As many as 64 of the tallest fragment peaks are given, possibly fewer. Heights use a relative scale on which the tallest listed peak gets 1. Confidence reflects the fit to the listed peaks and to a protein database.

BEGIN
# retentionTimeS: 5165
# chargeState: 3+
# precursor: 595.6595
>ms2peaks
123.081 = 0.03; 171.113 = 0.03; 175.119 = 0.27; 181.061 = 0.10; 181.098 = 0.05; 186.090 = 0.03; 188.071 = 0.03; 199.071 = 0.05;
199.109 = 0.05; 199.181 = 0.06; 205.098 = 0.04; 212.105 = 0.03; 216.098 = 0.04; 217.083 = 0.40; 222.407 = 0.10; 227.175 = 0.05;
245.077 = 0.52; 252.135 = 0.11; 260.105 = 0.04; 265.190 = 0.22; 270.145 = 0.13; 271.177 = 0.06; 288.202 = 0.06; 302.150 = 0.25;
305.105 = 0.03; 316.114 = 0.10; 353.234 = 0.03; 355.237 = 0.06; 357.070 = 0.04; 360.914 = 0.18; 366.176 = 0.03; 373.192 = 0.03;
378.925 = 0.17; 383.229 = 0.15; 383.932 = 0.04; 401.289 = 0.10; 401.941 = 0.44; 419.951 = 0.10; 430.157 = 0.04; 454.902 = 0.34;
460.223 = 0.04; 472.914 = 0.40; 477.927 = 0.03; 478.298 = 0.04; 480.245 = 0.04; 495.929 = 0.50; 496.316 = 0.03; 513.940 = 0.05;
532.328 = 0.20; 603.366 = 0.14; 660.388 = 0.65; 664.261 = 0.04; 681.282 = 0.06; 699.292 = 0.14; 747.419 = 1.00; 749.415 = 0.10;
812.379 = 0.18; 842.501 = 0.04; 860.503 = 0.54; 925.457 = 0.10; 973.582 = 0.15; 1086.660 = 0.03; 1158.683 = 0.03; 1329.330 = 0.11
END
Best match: DEANPTALLLSGAMLLR
Estimated confidence: confident
PTMs: none
Molecular formula: C77H133N21O25S
Monoisotopic mass: 1783.9502 Da
Intensity explained: 60%
From protein: Isocitrate dehydrogenase [NAD] subunit 1, mitochondrial (SMACR_01458, A0A8S8ZN47)
Residues: 319-335
Protein's organism: Sordaria macrospora
Precursor neutral mass: 1783.957 Da
Identified fragments:
175.119 y1
288.202 y2
401.289 y3
532.328 y4
603.366 y5
660.388 y6
747.419 y7
860.503 y8
973.582 y9
1086.660 y10
245.077 b2
316.114 b3
430.157 b4
699.292 b7
812.379 b8
925.457 b9
271.177 y2-NH3
681.282 b7-H2O
217.083 a2
171.113 internal PT-CO
181.098 internal PT-H2O
199.109 internal PT
199.181 internal LL-CO
212.105 internal NP
216.098 internal SGA
227.175 internal LL
252.135 internal PTA-H2O
260.105 internal GAM
270.145 internal PTA
373.192 internal GAML
383.229 internal PTAL
496.316 internal PTALL

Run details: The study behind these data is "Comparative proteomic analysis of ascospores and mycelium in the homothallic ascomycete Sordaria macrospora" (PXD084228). In terms of species, the sample is from Sordaria macrospora. Mycelium (liquid SWG, 4 days) or ascospores (solid SWG, 9-12 days) ground in liquid nitrogen, lysed; 12% SDS-PAGE lanes cut into 6 slices, in-gel digestion, C18 STAGE tips; nanoLC C18 on Q Exactive HF, data-dependent top-10 HCD. Sample conditions: genotype: wild type; medium: SWG medium. Protein digestion was performed with trypsin. The instrument in this experiment was Q Exactive HF; ions were fragmented by HCD.